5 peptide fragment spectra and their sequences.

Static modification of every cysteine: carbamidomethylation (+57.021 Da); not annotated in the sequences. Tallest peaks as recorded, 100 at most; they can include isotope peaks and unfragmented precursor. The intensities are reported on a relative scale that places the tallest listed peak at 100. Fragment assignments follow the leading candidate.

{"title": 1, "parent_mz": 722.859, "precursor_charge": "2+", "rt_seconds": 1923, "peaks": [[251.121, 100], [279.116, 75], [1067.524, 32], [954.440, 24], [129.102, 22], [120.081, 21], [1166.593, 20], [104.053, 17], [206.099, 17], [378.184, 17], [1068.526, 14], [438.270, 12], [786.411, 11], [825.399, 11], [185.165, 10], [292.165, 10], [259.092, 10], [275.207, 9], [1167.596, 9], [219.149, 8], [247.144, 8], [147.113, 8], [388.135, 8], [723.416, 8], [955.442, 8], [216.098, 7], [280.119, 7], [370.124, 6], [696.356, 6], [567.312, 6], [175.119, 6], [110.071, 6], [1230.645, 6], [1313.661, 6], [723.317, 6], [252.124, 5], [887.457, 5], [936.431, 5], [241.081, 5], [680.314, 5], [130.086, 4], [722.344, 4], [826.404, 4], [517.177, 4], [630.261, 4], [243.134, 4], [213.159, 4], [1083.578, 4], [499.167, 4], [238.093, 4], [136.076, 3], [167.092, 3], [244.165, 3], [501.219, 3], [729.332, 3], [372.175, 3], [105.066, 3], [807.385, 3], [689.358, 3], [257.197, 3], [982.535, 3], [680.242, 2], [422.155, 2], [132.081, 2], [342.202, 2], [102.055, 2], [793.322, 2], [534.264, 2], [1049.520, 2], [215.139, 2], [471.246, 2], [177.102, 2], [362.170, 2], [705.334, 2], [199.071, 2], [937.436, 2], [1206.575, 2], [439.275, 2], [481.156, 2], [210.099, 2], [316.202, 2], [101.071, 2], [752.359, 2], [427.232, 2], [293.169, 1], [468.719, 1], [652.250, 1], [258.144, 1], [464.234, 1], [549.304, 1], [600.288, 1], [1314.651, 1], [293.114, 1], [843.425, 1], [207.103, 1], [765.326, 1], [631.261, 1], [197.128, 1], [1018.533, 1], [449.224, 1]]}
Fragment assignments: 147.113: y1 +K, 275.207: y2 +K, 438.270: y3 +Y, 567.312: y4 +E, 696.356: y5 +E, 825.399: y6 +Q[+0.9840], 954.440: y7 +E, 1067.524: y8 +L, 534.264: y8²⁺, 1166.593: y9 +V, 1313.661: y10 +F, 279.116: b2 +MF, 378.184: b3 +V, 129.102: y1-H2O, 130.086: y1-NH3, 257.197: y2-H2O, 549.304: y4-H2O, 807.385: y6-H2O, 936.431: y7-H2O, 468.719: y7-H2O²⁺, 1049.520: y8-H2O, 251.121: a2, 185.165: VL-CO internal, 213.159: VL internal, 215.139: LE-CO internal, 219.149: FV-CO internal, 241.081: EQ[+0.9840]-H2O internal, 243.134: LE internal, 247.144: FV internal, 259.092: EQ[+0.9840] internal, 292.165: YK internal, 293.114: EY internal, 342.202: VLE internal, 370.124: EQ[+0.9840]E-H2O internal, 372.175: LEQ[+0.9840] internal, 388.135: EQ[+0.9840]E internal, 422.155: EEY internal, 471.246: VLEQ[+0.9840] internal, 501.219: LEQ[+0.9840]E internal, 517.177: EQ[+0.9840]EE internal, 102.055: immonium E, 104.053: immonium M, 120.081: immonium F, 136.076: immonium Y, 252.124: a2+i, 280.119: b2+i, 293.169: YK internal+i, 439.275: y3+i, 826.404: y6+i, 937.436: y7-H2O+i, 955.442: y7+i, 1068.526: y8+i, 1167.596: y9+i
Peptide: MFVLEQ[+0.9840]EEYKK
Probability: 99%

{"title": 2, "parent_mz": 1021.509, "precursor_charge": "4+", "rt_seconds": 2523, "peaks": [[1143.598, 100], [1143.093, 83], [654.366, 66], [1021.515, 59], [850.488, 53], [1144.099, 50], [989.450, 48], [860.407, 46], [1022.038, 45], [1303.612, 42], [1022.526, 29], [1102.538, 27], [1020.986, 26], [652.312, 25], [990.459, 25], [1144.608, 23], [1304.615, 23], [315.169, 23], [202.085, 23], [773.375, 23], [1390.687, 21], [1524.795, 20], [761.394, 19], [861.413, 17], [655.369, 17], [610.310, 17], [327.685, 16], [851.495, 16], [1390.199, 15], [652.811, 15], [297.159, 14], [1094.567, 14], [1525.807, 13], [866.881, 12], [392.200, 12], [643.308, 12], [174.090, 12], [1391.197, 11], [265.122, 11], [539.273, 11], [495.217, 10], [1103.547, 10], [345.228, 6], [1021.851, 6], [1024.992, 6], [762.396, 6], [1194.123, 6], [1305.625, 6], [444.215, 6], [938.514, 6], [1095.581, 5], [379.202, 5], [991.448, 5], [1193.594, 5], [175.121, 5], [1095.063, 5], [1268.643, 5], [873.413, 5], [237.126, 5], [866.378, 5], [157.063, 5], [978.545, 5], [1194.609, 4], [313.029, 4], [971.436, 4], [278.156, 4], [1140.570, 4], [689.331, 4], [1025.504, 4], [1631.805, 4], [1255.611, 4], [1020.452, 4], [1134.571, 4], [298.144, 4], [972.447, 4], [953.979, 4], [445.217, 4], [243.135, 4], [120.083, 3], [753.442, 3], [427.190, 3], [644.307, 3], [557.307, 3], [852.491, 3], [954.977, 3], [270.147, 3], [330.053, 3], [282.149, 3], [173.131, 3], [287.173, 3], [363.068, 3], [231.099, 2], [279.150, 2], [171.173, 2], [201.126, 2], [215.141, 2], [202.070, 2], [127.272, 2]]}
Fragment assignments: 278.156: y2 +MK, 392.200: y3 +N, 539.273: y4 +F, 610.310: y5 +A, 773.375: y6 +Y, 989.450: y8 +ES, 1102.538: y9 +L, 1303.612: y11 +NS, 652.312: y11²⁺, 860.407: b7, 971.436: y8-H2O, 643.308: y11-H2O²⁺, 1021.515: prec⁴⁺, 297.159: NSL-H2O internal, 315.169: NSL internal, 444.215: KAED internal, 120.083: immonium F, 652.811: y11²⁺+i, 861.413: b7+i, 972.447: y8-H2O+i, 990.459: y8+i, 1103.547: y9+i, 1304.615: y11+i, 1305.625: y11+2i
Peptide: RM[+15.9949]VQEAEKYKAEDEKQRDKVSSKNSLESYAFNMK
Probability: 90%

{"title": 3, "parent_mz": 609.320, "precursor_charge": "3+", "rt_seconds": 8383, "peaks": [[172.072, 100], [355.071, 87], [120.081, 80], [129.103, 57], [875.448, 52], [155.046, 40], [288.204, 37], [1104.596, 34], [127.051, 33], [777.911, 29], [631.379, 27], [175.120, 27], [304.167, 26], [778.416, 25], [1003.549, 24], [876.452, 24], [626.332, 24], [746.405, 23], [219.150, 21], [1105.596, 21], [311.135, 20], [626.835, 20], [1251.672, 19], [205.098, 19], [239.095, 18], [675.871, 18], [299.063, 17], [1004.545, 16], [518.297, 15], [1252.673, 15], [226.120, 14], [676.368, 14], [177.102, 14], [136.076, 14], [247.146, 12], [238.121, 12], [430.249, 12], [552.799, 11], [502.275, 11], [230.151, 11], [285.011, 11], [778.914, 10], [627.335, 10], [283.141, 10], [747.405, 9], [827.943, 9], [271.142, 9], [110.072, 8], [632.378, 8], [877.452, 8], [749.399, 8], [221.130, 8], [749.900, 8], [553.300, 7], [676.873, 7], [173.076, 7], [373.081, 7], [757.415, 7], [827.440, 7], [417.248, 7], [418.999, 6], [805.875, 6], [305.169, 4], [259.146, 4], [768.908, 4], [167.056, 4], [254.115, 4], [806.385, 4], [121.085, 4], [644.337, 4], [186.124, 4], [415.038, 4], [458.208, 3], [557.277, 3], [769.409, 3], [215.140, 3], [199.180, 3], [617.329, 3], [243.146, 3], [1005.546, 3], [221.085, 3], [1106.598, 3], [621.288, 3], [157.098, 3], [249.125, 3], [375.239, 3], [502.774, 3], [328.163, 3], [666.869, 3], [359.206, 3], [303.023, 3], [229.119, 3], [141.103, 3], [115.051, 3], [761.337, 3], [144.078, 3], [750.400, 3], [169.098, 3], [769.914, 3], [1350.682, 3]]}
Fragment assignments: 175.120: y1 +R, 288.204: y2 +I, 417.248: y3 +E, 518.297: y4 +T, 631.379: y5 +L, 746.405: y6 +D, 875.448: y7 +E, 1003.549: y8 +K, 502.275: y8²⁺, 1104.596: y9 +T, 552.799: y9²⁺, 1251.672: y10 +F, 626.332: y10²⁺, 675.871: y11²⁺ +V, 749.399: y12²⁺ +F, 777.911: y13²⁺ +G, 827.440: y14²⁺ +V, 172.072: b2 +GN, 271.142: b3 +V, 328.163: b4 +G, 617.329: y10-H2O²⁺, 666.869: y11-H2O²⁺, 768.908: y13-H2O²⁺, 155.046: b2-NH3, 254.115: b3-NH3, 311.135: b4-NH3, 458.208: b5-NH3, 557.277: b6-NH3, 144.078: a2, 243.146: a3, 129.103: VG-CO internal, 157.098: VG internal, 177.102: GF-CO internal, 205.098: GF internal, 215.140: LT internal, 219.150: FV-CO internal, 221.130: FT-CO internal, 229.119: DL internal, 230.151: TK internal, 247.146: FV internal, 249.125: FT internal, 304.167: VGF internal, 120.081: immonium F, 121.085: immonium F+i, 173.076: b2+i, 305.169: VGF internal+i, 502.774: y8²⁺+i, 553.300: y9²⁺+i, 626.835: y10²⁺+i, 627.335: y10²⁺+2i, 632.378: y5+i, 676.368: y11²⁺+i, 676.873: y11²⁺+2i, 747.405: y6+i, 749.900: y12²⁺+i, 750.400: y12²⁺+2i, 769.409: y13-H2O²⁺+i, 769.914: y13-H2O²⁺+2i, 778.416: y13²⁺+i, 778.914: y13²⁺+2i, 827.943: y14²⁺+i, 876.452: y7+i, 877.452: y7+2i, 1004.545: y8+i, 1005.546: y8+2i, 1105.596: y9+i, 1106.598: y9+2i, 1252.673: y10+i
Peptide: GNVGFVFTKEDLTEIR picked at isotope +1
Probability: 90%

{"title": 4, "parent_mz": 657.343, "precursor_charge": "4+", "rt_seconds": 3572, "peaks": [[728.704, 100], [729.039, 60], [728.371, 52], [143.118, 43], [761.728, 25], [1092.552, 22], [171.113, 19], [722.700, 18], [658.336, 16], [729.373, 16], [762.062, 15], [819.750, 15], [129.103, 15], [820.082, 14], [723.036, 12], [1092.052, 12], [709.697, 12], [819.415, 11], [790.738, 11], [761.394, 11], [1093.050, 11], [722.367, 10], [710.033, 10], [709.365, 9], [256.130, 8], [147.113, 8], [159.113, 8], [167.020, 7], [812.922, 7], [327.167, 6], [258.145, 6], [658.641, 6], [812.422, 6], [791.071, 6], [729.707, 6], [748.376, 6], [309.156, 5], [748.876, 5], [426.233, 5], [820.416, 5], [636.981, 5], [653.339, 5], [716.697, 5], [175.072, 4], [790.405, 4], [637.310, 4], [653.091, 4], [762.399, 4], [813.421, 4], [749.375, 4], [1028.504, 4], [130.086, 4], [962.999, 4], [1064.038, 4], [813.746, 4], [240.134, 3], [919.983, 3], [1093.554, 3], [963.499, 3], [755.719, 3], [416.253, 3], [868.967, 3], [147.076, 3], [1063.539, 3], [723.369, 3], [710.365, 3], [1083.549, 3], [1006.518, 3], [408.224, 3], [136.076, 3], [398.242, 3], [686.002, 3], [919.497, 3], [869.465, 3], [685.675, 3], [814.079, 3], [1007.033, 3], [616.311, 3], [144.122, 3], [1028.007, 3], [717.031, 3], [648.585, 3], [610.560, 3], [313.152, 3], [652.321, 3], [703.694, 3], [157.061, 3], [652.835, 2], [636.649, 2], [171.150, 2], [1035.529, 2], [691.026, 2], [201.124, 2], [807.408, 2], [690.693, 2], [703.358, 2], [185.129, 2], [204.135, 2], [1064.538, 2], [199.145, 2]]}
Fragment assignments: 147.113: y1 +K, 616.311: y11²⁺, 748.376: y13²⁺ +YT, 812.422: y14²⁺ +K, 868.967: y15²⁺ +I, 919.497: y16²⁺ +T, 962.999: y17²⁺ +S, 1006.518: y18²⁺ +S, 1063.539: y20²⁺ +GG, 709.365: y20³⁺, 1092.052: y21²⁺ +G, 728.371: y21³⁺, 761.394: y22³⁺ +V, 790.405: y23³⁺ +S, 819.415: y24³⁺ +S, 171.113: b2 +GL, 258.145: b3 +S, 129.103: y1-H2O, 130.086: y1-NH3, 147.076: y2-NH3²⁺, 1083.549: y21-NH3²⁺, 240.134: b3-H2O, 327.167: b4-H2O, 426.233: b5-H2O, 143.118: a2, 652.835: prec-H2O⁴⁺, 157.061: SS-H2O internal, 175.072: SS internal, 201.124: LS internal, 136.076: immonium Y, 144.122: a2+i, 653.091: prec-H2O⁴⁺+i, 653.339: prec-H2O⁴⁺+2i, 709.697: y20³⁺+i, 710.033: y20³⁺+2i, 710.365: y20³⁺+3i, 728.704: y21³⁺+i, 729.039: y21³⁺+2i, 729.373: y21³⁺+3i, 748.876: y13²⁺+i, 749.375: y13²⁺+2i, 761.728: y22³⁺+i, 762.062: y22³⁺+2i, 762.399: y22³⁺+3i, 790.738: y23³⁺+i, 791.071: y23³⁺+2i, 812.922: y14²⁺+i, 813.421: y14²⁺+2i, 819.750: y24³⁺+i, 820.082: y24³⁺+2i, 820.416: y24³⁺+3i, 869.465: y15²⁺+i, 963.499: y17²⁺+i, 1064.038: y20²⁺+i, 1064.538: y20²⁺+2i, 1092.552: y21²⁺+i, 1093.050: y21²⁺+2i, 1093.554: y21²⁺+3i
Peptide: GLSSVGGGSSTIKYTTTSSSSRKSYK
Probability: 99%

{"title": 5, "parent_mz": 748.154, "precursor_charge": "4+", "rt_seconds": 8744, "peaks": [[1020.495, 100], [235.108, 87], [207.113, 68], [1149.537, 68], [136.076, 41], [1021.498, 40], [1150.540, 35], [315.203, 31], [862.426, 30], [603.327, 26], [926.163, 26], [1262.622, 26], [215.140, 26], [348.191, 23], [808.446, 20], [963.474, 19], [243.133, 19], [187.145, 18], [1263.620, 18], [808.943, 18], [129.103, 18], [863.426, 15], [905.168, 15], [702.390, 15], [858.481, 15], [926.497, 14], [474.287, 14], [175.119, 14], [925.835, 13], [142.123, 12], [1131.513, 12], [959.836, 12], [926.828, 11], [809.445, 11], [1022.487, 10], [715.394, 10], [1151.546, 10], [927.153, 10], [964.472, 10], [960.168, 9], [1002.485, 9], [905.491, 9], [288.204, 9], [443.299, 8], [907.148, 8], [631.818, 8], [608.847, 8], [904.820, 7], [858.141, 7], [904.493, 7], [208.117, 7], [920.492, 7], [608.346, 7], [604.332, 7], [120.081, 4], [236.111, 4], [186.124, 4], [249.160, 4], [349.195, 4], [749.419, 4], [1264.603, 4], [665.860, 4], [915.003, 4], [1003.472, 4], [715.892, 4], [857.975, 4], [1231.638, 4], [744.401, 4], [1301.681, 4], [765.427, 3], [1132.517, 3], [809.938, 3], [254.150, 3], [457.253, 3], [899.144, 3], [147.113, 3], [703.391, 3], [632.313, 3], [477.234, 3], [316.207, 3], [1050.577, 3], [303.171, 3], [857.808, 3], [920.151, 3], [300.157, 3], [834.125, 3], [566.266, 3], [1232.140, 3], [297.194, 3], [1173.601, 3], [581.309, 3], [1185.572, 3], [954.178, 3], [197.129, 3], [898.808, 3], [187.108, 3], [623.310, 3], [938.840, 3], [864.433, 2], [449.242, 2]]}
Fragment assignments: 175.119: y1 +R, 288.204: y2 +L, 474.287: y3 +W, 603.327: y4 +E, 702.390: y5 +V, 862.426: y6 +C, 963.474: y7 +T, 1020.495: y8 +G, 1149.537: y9 +E, 1262.622: y10 +L, 631.818: y10²⁺, 457.253: y3-NH3, 1002.485: y8-H2O, 1003.472: y8-NH3, 566.266: y9-H2O²⁺, 300.157: LEG internal, 348.191: AYL internal, 477.234: AYLE internal, 136.076: immonium Y, 349.195: AYL internal+i, 604.332: y4+i, 703.391: y5+i, 863.426: y6+i, 864.433: y6+2i, 964.472: y7+i, 1021.498: y8+i, 1150.540: y9+i, 1151.546: y9+2i, 1263.620: y10+i
Peptide: RKLEAARAAEQLRAYLEGTCVEWLR
Probability: 90%

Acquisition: Biological source: Homo sapiens. Fragmentation was done with HCD.